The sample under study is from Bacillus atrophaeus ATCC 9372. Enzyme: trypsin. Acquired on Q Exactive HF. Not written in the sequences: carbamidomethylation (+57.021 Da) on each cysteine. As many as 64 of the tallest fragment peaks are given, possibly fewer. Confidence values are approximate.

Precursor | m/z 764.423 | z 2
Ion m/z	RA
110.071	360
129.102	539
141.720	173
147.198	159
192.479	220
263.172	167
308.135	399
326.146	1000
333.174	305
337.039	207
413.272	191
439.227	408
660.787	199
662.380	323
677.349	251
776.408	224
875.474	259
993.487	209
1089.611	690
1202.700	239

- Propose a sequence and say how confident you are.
  TSHITIVVSEKKEG 0.99

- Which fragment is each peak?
  imm H (110.071) | b3-H2O (308.135) | b3 (326.146) | y3 (333.174) | TIVV internal (413.272) | b4 (439.227) | b12++ (662.380) | y6 (677.349) | y7 (776.408) | y8 (875.474) | y10 (1089.611) | y11 (1202.700)